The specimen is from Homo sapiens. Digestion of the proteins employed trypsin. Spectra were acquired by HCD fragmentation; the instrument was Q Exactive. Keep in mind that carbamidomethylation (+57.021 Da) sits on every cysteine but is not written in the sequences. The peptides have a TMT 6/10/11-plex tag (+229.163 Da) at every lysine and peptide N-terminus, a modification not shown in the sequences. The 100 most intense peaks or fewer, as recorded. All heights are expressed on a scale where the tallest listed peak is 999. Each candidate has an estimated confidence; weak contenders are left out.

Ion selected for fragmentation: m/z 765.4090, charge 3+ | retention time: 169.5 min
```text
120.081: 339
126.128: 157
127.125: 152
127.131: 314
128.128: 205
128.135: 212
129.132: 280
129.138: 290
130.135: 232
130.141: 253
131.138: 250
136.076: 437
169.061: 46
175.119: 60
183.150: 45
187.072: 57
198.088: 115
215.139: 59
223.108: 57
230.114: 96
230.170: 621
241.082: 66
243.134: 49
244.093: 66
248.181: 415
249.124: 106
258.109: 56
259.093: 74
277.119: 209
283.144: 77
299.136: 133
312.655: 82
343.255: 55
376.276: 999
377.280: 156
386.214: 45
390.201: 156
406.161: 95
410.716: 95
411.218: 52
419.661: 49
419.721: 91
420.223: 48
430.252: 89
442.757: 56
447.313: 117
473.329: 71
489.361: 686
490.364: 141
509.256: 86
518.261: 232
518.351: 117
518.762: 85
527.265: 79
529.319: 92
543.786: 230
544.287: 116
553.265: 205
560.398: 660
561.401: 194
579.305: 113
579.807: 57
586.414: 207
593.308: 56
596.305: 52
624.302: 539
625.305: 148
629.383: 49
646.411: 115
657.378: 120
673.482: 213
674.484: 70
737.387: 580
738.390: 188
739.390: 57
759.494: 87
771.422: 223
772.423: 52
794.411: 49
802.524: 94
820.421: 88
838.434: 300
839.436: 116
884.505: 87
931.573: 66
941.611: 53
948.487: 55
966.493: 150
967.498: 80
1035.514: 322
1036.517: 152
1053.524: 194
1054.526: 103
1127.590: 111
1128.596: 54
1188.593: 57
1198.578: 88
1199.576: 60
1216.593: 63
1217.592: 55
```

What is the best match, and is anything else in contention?
CYALTQSYFEEIALK (confidence 99%)

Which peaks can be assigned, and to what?
120.081,Imm-F
126.128,tag reporter
127.125,tag reporter
127.131,tag reporter
128.128,tag reporter
128.135,tag reporter
129.132,tag reporter
129.138,tag reporter
130.135,tag reporter
130.141,tag reporter
131.138,tag reporter
136.076,Imm-Y
215.139,int. LT
230.114,int. TQ
230.170,whole tag
241.082,int. EE-H2O
243.134,int. EI
249.124,int. FE-CO
259.093,int. EE
277.119,int. FE
376.276,y1
377.280,y1+i
390.201,b1
406.161,int. FEE
489.361,y2
490.364,y2+i
553.265,b2
560.398,y3
561.401,y3+i
596.305,a3
624.302,b3
625.305,b3+i
673.482,y4
674.484,y4+i
737.387,b4
738.390,b4+i
739.390,b4+2i
802.524,y5
820.421,b5-H2O
838.434,b5
839.436,b5+i
931.573,y6
948.487,b6-H2O
966.493,b6
967.498,b6+i
1035.514,b7-H2O
1036.517,b7-H2O+i
1053.524,b7
1054.526,b7+i
1188.593,a8
1198.578,b8-H2O
1199.576,b8-H2O+i
1216.593,b8
1217.592,b8+i
Probably co-isolated: AEVQNLGGELVVSGVDSAM[+15.9949]SLIQAAK (4+, m/z 765.93): b2 430.252, y2 447.313, y3 518.351, b3 529.319, y4 646.411, b4 657.378, y5 759.494, b5 771.422, b6 884.505, b9 1127.590